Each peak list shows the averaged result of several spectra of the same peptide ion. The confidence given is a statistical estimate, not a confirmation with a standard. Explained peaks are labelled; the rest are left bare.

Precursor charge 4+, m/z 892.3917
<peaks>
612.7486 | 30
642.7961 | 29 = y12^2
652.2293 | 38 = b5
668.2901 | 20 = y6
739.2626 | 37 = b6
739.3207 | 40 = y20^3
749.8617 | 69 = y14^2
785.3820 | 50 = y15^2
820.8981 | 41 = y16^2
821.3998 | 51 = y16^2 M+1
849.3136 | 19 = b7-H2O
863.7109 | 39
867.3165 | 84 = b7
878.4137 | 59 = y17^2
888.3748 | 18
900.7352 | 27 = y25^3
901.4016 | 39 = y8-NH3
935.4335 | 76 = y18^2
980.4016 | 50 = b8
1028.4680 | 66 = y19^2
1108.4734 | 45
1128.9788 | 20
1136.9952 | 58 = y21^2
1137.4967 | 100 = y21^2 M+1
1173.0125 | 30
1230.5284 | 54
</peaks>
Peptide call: YQEAC(cam)SQLQDAGC(cam)WNDAATLAASHLHGSDYAR
Match probability: 90%
PTMs: carbamidomethylation on C5 and carbamidomethylation on C13
Elemental formula: C149H220N46O53S2
Matched intensity: 80%
Bond coverage: 14 of 31

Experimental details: Organism of origin: Zea mays. Dissociation method: CID.